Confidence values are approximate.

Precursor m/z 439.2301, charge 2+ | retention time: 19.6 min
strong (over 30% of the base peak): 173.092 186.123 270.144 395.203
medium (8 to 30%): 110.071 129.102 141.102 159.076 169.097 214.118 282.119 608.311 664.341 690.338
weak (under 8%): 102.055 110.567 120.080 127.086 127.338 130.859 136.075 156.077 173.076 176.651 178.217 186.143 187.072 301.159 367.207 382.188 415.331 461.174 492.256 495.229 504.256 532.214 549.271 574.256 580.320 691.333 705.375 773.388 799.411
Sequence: NVSGHLPPG (confidence 98%)
Modifications: none
Elemental formula: C38H60N12O12
Mass error: +0.3 ppm
Matched intensity: 75%
Backbone bonds with an ion: 4 of 8
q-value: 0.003
Observed mass: 876.446 Da
Specificity: one end was not made by the enzyme
Labelled peaks:
- 173.092: y2 +PG
- 270.144: y3 +P
- 664.341: y7
- 214.118: b2 +NV
- 495.229: b5 +SGH
- 608.311: b6 +L
- 186.123: a2
- 580.320: a6
- 282.119: internal SGH
- 395.203: internal SGHL
- 110.071: imm(H)

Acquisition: Experimental condition: run type: standard; material: synthetic tryptic peptide pool. Run on Orbitrap Fusion ETD, fragmented with HCD. The peptides are synthetic standards.